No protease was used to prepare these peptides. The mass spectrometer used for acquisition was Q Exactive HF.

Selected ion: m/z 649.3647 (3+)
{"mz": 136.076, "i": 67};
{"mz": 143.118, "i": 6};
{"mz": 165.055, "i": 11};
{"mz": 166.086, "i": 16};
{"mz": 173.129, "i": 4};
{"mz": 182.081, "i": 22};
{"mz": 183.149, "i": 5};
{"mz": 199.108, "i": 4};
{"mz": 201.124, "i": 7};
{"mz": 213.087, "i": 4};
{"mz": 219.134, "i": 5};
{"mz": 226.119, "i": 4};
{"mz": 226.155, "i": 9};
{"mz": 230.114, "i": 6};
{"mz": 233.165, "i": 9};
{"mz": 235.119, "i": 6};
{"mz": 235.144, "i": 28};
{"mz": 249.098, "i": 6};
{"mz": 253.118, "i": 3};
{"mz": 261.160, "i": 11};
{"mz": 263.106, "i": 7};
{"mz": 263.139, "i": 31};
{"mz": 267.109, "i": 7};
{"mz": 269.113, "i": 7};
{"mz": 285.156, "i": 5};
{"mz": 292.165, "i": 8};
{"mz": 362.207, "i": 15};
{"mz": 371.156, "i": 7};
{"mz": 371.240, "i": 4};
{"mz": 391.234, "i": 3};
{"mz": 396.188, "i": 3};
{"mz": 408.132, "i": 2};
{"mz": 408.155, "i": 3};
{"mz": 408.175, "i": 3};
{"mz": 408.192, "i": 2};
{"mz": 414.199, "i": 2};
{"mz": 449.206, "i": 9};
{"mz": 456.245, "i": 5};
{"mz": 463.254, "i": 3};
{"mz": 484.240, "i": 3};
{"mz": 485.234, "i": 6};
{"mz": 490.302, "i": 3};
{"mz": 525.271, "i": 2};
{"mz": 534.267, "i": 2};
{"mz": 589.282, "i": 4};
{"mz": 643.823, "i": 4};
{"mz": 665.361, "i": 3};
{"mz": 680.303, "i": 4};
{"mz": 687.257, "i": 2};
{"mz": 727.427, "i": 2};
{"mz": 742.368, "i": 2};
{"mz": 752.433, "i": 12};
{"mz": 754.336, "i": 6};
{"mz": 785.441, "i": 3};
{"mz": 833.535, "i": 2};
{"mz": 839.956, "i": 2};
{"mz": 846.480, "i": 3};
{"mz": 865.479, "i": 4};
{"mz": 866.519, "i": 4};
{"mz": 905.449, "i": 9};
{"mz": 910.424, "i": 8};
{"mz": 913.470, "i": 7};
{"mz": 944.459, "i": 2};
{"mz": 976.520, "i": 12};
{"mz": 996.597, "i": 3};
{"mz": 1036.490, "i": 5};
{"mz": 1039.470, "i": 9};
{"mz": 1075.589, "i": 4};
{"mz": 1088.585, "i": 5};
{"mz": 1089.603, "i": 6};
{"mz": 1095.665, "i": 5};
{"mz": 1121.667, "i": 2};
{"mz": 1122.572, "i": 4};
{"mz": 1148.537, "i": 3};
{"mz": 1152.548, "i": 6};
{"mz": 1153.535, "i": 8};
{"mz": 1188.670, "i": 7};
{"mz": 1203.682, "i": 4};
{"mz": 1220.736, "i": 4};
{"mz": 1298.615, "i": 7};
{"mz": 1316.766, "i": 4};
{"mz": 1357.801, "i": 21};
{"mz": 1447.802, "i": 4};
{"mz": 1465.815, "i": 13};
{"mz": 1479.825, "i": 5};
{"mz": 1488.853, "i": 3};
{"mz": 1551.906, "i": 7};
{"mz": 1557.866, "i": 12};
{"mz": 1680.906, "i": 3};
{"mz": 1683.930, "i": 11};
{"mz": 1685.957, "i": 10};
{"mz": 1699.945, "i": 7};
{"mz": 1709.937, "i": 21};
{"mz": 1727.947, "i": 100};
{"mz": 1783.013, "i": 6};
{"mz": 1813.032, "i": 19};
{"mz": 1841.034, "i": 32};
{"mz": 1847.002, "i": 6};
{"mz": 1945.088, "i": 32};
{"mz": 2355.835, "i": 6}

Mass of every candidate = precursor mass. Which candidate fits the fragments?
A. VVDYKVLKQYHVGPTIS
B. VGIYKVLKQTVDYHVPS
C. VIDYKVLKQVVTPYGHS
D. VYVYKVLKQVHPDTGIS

VYVYKVLKQVHPDTGIS, candidate D. Count the b and y ions that match: 4 for A, 2 for B, 2 for C and 14 for D.

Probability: 0.99
Peak identities: 1727.95: b(15), 136.08: Imm-Y, 1841.03: b(16), 263.14: b(2), 235.14: a(2), 1709.94: b(15)-H2O, 1357.80: b(11), 1813.03: a(16), 362.21: b(3), 752.43: b(6), 1683.93: y(15), 292.17: internal YK, 1699.95: a(15), 371.16: internal PDTG, 201.12: y(2)-H2O, 1847.00: y(16), 235.12: internal HP, 219.13: y(2), 1220.74: b(10), 589.28: y(6), 213.09: internal PD, 484.24: internal PDTGI, 490.30: internal VYKV, 391.23: internal VYK, 785.44: b(13)++, 525.27: b(4), 1121.67: b(9)